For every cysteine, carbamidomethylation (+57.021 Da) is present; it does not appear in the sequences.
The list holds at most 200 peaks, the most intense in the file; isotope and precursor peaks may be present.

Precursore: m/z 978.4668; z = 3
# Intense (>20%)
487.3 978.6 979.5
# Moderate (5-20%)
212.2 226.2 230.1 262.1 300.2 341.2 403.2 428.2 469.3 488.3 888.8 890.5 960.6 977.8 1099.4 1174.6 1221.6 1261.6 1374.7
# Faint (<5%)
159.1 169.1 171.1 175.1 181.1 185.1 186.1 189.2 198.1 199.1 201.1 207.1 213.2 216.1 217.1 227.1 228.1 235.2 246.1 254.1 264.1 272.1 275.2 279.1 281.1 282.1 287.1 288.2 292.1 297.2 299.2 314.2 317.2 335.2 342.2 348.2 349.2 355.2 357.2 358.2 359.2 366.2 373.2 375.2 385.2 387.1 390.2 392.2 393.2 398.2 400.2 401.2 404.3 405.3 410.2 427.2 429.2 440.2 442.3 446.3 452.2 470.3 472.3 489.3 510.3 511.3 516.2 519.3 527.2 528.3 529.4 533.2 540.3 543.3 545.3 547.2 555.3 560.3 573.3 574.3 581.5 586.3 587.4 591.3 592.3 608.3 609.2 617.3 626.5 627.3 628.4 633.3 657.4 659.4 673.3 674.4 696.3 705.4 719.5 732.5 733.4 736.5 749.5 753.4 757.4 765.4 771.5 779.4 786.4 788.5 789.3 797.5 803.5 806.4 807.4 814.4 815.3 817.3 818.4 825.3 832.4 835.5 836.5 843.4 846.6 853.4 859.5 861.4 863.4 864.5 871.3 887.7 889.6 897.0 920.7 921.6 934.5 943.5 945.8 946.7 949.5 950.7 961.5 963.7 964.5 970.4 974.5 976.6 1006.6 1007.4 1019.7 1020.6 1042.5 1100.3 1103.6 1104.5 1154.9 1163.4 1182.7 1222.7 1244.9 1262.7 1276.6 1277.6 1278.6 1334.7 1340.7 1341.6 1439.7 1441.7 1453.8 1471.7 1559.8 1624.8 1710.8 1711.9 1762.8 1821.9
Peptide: ESTQYQSALYSFGHLSQGYEAVPQDK
Conf.: 0.99
Elemental formula: C130H189N33O45
Monoisotopic mass: 2932.3515 Da
Precursor error: +9.2 ppm
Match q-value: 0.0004
Protein: Procyclic form surface glycoprotein (Tb10.26.0790, Q389L7)
Location: 206-231
Organism: Trypanosoma brucei
Precursor neutral mass: 2932.379 Da
Peak annotations: y2 +DK at 262.1, y3 +Q at 390.2, y4 +P at 487.3, y5 +V at 586.3, y6 +A at 657.4, y7 +E at 786.4, y8 +Y at 949.5, y9 +G at 1006.6, y11 +SQ at 1221.6, y12 +L at 1334.7, y13 +H at 1471.7, y16 +SFG at 1762.8, b4 at 446.3, b5 +Y at 609.2, b21++ at 1174.6, y4-H2O at 469.3, b3-H2O at 300.2, b4-H2O at 428.2, y4 M+1 at 488.3, y9 M+1 at 1007.4, y11 M+1 at 1222.7

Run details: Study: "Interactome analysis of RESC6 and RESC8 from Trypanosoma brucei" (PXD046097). Species: Trypanosoma brucei. Sample conditions: strain: procyclic form 29-13; material: mitochondrial extract; extract: streptavidin pulldown of biotinylated proteins; genotype: RESC8-TurboID, RESC14 RNAi. Cleaved with trypsin. Acquisition: HCD on Orbitrap Fusion Lumos. Low-resolution MS/MS; allow 0.5 m/z on fragment masses.